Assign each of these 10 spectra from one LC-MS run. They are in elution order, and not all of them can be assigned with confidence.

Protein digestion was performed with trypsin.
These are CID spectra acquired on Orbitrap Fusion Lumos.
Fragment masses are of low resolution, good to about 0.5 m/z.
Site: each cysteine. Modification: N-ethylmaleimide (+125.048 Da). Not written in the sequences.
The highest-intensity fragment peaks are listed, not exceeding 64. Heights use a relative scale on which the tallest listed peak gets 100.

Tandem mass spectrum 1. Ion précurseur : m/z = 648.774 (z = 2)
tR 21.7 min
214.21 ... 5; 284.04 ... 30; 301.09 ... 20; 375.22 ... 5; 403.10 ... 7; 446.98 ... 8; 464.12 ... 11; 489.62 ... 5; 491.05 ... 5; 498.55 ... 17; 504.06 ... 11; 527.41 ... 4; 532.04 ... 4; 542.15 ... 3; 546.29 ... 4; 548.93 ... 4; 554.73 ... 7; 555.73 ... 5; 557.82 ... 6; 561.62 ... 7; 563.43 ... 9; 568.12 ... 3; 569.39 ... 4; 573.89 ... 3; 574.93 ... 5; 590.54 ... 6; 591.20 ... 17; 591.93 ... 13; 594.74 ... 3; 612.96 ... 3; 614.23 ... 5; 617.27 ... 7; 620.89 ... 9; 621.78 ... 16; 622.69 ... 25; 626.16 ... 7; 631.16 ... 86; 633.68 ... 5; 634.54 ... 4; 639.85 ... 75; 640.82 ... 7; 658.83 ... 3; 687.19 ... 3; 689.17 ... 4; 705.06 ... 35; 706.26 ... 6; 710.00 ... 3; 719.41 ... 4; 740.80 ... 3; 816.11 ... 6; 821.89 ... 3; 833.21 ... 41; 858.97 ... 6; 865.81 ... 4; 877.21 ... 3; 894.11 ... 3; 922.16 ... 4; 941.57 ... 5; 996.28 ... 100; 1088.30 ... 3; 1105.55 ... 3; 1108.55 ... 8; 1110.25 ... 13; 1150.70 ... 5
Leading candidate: WNYQNSTCR (99%)
Precursor neutral mass: 1295.533 Da
Annotated peaks: [(996.28, "y7"), (639.85, "parent-H2O 2+"), (833.21, "y6"), (705.06, "y5"), (284.04, "b2-NH3"), (301.09, "b2"), (498.55, "y7 2+"), (591.20, "y4"), (1110.25, "y8"), (591.93, "b4"), (504.06, "y3"), (464.12, "b3"), (446.98, "b3-NH3"), (403.10, "y2"), (816.11, "y6-NH3"), (689.17, "b5-NH3"), (687.19, "y5-H2O"), (877.21, "b7-NH3"), (894.11, "b7")]

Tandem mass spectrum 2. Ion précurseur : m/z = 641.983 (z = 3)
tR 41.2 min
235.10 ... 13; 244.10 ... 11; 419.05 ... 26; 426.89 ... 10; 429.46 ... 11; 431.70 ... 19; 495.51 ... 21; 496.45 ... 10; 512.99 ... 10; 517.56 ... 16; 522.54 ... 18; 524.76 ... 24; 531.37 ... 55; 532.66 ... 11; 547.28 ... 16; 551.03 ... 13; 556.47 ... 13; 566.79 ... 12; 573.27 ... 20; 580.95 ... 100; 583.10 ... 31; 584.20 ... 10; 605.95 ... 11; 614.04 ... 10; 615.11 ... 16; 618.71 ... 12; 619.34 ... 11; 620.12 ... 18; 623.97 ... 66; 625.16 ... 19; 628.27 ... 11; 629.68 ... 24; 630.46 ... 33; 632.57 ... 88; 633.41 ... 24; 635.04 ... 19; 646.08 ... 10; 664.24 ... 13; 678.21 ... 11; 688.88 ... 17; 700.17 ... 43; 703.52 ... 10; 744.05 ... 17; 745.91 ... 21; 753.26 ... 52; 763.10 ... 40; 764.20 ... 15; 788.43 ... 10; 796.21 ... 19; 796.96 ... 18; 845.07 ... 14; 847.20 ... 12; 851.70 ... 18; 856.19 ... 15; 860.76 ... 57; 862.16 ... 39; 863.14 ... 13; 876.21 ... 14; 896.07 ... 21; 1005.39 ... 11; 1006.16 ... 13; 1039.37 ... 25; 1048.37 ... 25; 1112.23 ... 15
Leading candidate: SRQEINFWVESQSQGK via the M+1 peak (98%)
Precursor neutral mass: 1922.927 Da (M+1 peak)
Annotated peaks: [(580.95, "b9 2+"), (860.76, "b14 2+"), (531.37, "b8 2+"), (753.26, "b12 2+"), (763.10, "y7"), (862.16, "y8"), (419.05, "y4"), (1048.37, "y9"), (524.76, "y9 2+"), (796.21, "b13 2+"), (431.70, "y8 2+"), (688.88, "b11 2+"), (547.28, "y5"), (764.20, "y7 isotope"), (863.14, "y8 isotope"), (244.10, "b2"), (614.04, "b5")]

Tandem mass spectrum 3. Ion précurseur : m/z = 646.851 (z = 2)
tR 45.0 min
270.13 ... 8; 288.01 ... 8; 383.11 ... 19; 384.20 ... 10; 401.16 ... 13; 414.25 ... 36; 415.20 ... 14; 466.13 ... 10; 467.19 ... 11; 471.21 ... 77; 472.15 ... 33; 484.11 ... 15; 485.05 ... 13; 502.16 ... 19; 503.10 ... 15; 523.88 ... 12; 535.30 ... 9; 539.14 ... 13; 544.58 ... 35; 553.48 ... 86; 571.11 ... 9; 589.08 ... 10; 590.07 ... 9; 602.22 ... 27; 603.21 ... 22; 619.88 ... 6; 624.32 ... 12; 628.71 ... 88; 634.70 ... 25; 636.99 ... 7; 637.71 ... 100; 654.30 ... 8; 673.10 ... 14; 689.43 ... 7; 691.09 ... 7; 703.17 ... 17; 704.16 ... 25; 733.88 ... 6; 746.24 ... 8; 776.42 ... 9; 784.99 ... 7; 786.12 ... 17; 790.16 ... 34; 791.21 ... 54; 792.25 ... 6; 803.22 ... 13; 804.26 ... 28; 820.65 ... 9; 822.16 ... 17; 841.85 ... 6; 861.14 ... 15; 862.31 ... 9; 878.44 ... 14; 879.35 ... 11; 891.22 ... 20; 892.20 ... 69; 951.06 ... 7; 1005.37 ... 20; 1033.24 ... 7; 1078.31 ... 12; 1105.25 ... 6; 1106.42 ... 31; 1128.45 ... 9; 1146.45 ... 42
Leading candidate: SVTLTSTMGPGIK via the M+1 peak (99%)
Precursor neutral mass: 1291.687 Da (M+1 peak)
Annotated peaks: [(637.71, "parent-H2O 2+"), (553.48, "y11 2+"), (471.21, "y5"), (414.25, "y4"), (790.16, "y8"), (472.15, "y5 isotope"), (602.22, "y6"), (891.22, "y9"), (383.11, "b4-H2O"), (502.16, "b5"), (703.17, "y7"), (484.11, "b5-H2O"), (878.44, "b9"), (803.22, "b8-H2O"), (401.16, "b4"), (589.08, "b6"), (571.11, "b6-H2O"), (288.01, "b3"), (270.13, "b3-H2O")]

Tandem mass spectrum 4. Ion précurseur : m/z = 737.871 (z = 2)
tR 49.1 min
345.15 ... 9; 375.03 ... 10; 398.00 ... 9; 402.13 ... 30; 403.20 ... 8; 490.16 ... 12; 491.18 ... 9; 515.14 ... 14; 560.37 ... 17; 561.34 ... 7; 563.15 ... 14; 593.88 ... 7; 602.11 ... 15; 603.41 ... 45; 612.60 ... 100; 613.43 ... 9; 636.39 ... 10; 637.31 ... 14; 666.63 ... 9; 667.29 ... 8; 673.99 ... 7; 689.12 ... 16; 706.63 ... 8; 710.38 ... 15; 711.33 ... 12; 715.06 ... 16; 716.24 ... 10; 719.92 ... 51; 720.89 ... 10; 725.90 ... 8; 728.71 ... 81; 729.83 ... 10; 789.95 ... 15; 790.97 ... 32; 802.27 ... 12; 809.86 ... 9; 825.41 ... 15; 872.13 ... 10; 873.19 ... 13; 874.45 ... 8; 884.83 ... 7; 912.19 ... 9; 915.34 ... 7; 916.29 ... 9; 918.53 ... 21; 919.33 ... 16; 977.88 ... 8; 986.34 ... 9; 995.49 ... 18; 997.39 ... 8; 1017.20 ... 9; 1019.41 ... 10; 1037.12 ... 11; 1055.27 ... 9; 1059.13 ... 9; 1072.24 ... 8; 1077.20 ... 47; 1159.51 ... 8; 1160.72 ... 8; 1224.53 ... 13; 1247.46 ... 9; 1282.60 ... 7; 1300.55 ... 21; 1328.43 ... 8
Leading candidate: SYFGTQTSSIGGIR via the M+1 peak (99%)
Precursor neutral mass: 1473.727 Da (M+1 peak)
Annotated peaks: [(612.60, "y12 2+"), (603.41, "y12-H2O 2+"), (402.13, "y4"), (918.53, "y9"), (689.12, "y7"), (602.11, "y6"), (515.14, "y5"), (1019.41, "y10"), (872.13, "b8"), (345.15, "y3 or y7 2+"), (398.00, "b3"), (1055.27, "b10-NH3"), (1072.24, "b10"), (667.29, "b6-NH3"), (403.20, "y4 isotope"), (1282.60, "b13-NH3")]

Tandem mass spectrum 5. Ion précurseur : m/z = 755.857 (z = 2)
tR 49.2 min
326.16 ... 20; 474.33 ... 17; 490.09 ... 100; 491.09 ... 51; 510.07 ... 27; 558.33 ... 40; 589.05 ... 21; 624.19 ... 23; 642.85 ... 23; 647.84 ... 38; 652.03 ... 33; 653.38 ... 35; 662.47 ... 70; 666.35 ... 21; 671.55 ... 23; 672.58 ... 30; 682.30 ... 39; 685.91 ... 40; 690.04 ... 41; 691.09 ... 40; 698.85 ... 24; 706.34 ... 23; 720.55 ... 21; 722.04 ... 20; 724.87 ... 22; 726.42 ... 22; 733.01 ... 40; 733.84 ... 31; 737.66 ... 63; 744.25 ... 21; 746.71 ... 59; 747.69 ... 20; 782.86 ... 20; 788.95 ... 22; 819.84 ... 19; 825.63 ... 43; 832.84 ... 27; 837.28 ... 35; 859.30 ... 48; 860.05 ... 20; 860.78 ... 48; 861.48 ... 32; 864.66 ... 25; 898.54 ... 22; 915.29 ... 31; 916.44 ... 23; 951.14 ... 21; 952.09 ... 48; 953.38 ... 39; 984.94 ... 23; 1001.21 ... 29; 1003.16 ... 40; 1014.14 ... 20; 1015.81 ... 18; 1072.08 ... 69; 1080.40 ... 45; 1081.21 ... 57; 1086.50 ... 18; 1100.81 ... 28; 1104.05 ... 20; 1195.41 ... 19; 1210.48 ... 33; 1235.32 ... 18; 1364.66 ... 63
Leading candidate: DANEENFTVTIEK via the M+1 peak (95%)
Precursor neutral mass: 1509.699 Da (M+1 peak)
Annotated peaks: [(490.09, "y4"), (662.47, "y11 2+"), (1080.40, "y9"), (690.04, "y6"), (837.28, "y7"), (951.14, "y8"), (589.05, "y5")]

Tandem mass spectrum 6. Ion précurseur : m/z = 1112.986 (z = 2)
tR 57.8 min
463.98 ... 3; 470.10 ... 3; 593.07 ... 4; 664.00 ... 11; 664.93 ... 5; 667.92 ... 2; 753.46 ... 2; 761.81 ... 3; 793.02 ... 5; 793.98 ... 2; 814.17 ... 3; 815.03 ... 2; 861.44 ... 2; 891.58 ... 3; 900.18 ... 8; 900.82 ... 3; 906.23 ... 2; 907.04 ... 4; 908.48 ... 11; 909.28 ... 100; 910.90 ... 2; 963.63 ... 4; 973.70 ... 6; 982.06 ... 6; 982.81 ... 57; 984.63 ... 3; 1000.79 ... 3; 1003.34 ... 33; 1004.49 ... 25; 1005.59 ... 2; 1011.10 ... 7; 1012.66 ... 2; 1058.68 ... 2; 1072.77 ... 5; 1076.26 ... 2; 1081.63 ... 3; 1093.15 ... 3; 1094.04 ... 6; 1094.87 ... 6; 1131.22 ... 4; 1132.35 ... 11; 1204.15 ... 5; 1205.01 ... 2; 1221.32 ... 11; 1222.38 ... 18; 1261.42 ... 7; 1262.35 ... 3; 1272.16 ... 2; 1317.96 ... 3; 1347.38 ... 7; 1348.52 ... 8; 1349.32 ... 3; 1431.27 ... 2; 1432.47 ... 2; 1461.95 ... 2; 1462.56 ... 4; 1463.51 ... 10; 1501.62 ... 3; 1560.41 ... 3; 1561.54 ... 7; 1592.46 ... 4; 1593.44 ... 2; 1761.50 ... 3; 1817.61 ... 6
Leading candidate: MEFPQEDSEQ[+0.9840]PLEAETSEK (80%); MEFPQ[+0.9840]EDSEQPLEAETSEK (5%); none of these (15%)
Precursor neutral mass: 2223.957 Da
Annotated peaks (best match): [(909.28, "y16 2+"), (982.81, "y17 2+"), (1003.34, "y9"), (1004.49, "y9 isotope"), (1222.38, "b10"), (1132.35, "y10"), (664.00, "y6"), (1463.51, "y13"), (1348.52, "y12"), (1261.42, "y11"), (1561.54, "b13"), (1817.61, "y16"), (664.93, "y6 isotope"), (593.07, "y5"), (1592.46, "y14"), (463.98, "y4"), (1093.15, "b9"), (1349.32, "y12 isotope"), (1761.50, "b15"), (1262.35, "y11 isotope"), (1432.47, "b12"), (1076.26, "b9-NH3"), (906.23, "y8"), (1593.44, "y14 isotope")]

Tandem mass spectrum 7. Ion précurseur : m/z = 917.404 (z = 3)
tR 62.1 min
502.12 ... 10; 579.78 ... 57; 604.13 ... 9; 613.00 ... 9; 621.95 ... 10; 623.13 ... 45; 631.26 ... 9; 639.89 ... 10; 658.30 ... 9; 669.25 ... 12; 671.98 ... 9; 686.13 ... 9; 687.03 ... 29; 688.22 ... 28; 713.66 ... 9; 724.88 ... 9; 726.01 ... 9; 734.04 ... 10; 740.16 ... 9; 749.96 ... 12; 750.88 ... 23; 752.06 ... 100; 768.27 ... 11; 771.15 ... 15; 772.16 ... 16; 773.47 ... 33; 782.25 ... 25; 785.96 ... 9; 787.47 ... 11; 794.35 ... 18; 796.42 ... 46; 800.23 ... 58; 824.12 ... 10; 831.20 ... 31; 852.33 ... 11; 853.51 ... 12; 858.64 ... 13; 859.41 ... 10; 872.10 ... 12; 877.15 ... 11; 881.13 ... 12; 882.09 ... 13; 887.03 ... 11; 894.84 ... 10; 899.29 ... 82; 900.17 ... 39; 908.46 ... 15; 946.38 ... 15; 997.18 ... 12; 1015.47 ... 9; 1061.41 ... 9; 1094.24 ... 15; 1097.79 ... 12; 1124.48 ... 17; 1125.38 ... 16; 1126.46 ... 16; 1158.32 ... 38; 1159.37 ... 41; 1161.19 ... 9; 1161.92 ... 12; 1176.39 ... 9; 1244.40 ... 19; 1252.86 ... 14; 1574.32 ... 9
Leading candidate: YVVISHTAGSFCNSPDSCEQQAR via the M+1 peak (99%)
Precursor neutral mass: 2749.190 Da (M+1 peak)
Annotated peaks: [(800.23, "b7"), (579.78, "y9 2+"), (796.42, "b14 2+"), (623.13, "y10 2+"), (1158.32, "y9"), (782.25, "b7-H2O"), (794.35, "y12 2+"), (1124.48, "b19 2+"), (946.38, "y7"), (1094.24, "y18 2+"), (1252.86, "b21 2+"), (787.47, "b14-H2O 2+"), (502.12, "y4"), (1015.47, "b10"), (1061.41, "y8"), (631.26, "y5")]

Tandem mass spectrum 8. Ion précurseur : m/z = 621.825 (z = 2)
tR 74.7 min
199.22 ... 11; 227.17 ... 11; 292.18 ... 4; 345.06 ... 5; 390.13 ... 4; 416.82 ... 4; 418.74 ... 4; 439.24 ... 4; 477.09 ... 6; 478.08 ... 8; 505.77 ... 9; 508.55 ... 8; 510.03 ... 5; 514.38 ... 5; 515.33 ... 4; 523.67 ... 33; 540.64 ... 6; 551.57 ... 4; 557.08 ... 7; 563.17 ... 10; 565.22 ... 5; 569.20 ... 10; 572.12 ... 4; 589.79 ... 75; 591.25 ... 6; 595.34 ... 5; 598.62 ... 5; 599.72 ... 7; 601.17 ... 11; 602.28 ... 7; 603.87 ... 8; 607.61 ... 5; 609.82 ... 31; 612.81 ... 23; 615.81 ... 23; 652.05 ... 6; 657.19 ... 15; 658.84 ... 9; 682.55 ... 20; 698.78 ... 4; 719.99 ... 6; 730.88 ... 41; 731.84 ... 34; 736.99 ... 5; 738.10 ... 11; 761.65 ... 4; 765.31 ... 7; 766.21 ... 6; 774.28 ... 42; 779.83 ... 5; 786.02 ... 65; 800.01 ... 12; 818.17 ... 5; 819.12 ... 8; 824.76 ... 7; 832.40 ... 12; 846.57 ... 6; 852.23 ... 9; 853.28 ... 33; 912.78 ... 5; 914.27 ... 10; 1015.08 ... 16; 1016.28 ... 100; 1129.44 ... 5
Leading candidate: LLYDFLDQSK via the M+1 peak (60%); none of these (40%)
Precursor neutral mass: 1241.635 Da (M+1 peak)
Annotated peaks: [(1015.08, "y8"), (227.17, "b2"), (199.22, "a2"), (852.23, "y7"), (508.55, "y8 2+"), (765.31, "b6"), (652.05, "b5"), (345.06, "y3-NH3"), (572.12, "y5-H2O"), (390.13, "b3")]

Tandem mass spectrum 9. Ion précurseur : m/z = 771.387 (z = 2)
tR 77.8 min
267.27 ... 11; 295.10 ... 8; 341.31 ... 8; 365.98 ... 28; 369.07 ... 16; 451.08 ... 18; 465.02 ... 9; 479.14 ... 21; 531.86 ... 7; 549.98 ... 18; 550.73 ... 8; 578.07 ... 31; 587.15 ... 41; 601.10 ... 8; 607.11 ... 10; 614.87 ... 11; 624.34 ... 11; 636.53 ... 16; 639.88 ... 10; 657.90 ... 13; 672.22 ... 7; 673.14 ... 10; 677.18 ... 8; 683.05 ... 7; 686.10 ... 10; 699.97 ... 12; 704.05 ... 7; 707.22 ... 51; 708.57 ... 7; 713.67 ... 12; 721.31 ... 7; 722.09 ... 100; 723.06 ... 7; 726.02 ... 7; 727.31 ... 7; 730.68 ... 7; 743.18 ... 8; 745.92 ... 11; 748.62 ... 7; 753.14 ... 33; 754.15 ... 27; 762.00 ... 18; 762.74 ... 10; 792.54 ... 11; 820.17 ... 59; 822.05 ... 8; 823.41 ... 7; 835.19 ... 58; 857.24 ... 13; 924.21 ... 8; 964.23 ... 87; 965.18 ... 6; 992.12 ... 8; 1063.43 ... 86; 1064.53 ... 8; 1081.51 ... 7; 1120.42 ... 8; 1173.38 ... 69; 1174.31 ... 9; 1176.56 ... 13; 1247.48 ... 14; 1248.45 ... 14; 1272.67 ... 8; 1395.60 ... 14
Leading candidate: MYAIVEIN[+0.9840]GQQFK (98%)
Precursor neutral mass: 1540.759 Da
Annotated peaks: [(722.09, "y6"), (964.23, "y8"), (1063.43, "y9"), (820.17, "b7"), (835.19, "y7"), (707.22, "b6"), (578.07, "b5"), (365.98, "b3"), (479.14, "b4"), (451.08, "a4"), (549.98, "y4 or a5"), (1247.48, "y11"), (1395.60, "b12"), (1176.56, "y10"), (624.34, "y11 2+"), (607.11, "y5"), (1120.42, "b10"), (295.10, "b2"), (1064.53, "y9 isotope"), (992.12, "b9"), (704.05, "y6-H2O"), (723.06, "y6 isotope"), (965.18, "y8 isotope")]

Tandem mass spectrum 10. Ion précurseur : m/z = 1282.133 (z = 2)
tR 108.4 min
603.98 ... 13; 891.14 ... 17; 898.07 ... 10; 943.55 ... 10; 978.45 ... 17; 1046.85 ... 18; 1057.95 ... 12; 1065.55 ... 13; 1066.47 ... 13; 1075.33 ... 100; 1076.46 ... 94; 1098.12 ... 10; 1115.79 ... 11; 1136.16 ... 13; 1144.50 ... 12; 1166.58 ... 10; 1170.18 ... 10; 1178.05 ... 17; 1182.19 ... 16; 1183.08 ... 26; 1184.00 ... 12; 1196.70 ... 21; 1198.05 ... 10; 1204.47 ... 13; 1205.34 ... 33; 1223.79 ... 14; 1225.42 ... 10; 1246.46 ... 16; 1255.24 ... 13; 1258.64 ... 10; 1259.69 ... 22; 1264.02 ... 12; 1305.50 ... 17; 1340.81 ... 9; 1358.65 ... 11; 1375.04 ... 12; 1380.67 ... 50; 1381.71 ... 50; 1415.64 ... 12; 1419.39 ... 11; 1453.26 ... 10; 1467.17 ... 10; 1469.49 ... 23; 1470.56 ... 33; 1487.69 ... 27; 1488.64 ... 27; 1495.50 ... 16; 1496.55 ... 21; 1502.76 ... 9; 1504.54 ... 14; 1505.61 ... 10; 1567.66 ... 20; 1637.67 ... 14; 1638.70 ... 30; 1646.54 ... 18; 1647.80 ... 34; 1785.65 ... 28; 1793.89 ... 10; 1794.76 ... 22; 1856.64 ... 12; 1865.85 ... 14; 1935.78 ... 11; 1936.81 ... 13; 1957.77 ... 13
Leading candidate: VASGQALAAFCLTEPSSGSDVASIR via the M+1 peak (90%)
Precursor neutral mass: 2562.251 Da (M+1 peak)
Annotated peaks: [(1075.33, "y11"), (1470.56, "b14-NH3"), (1488.64, "b14 isotope"), (1487.69, "b14"), (1469.49, "b14-H2O"), (1196.70, "y23 2+"), (1567.66, "b15-NH3"), (1646.54, "y15"), (1305.50, "y13"), (891.14, "y9"), (978.45, "y10"), (1936.81, "y18 isotope"), (1204.47, "y12"), (1144.50, "b11"), (1358.65, "b13"), (1935.78, "y18"), (1793.89, "y16")]